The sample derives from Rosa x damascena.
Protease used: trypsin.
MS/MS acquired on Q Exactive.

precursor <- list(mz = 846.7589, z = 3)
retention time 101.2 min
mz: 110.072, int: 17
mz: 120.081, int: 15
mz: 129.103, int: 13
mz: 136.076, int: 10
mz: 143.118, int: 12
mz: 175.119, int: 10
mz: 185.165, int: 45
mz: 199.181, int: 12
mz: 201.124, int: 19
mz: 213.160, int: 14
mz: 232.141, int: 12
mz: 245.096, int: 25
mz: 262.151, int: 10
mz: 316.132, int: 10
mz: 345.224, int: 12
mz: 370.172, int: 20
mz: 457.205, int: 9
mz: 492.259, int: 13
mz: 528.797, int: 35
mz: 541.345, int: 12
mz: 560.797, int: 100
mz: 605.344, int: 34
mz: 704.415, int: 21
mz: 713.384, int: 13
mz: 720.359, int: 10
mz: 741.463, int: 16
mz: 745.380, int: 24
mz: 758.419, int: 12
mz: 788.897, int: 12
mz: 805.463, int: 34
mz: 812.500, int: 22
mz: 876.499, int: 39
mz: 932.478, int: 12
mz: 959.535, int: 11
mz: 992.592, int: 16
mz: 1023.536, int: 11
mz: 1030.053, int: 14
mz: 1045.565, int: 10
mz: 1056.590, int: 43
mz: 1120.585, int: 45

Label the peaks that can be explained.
{"120.081": "Imm-F", "175.119": "y1", "185.165": "a2", "201.124": "TV internal", "213.160": "b2", "232.141": "y2", "245.096": "PM[Oxidation] internal", "316.132": "PM[Oxidation]A internal", "345.224": "y3", "370.172": "PGTN internal", "492.259": "y4", "528.797": "y10-CH4SO^2+", "541.345": "y5-CH4SO", "560.797": "y10^2+", "605.344": "y5", "704.415": "y6", "713.384": "y14-CH4SO^2+", "720.359": "b7", "741.463": "y7-CH4SO", "745.380": "y14^2+", "788.897": "y15^2+", "805.463": "y7", "812.500": "y8-CH4SO", "876.499": "y8", "959.535": "y9-CH4SO", "1023.536": "y9", "1056.590": "y10-CH4SO", "1120.585": "y10"}

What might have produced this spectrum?
VIDGSTFLESPGTNPM[Oxidation]ATVLM[Oxidation]LGR [99%]

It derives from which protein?
Putative long-chain-alcohol oxidase, FAD/NAD(P)-binding domain-containing protein (RchiOBHm_Chr4g0439661, A0A2P6R2V7, Rosa chinensis), residues 485 to 508; it is shared, with other genes numbering 4.

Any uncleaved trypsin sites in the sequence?
None.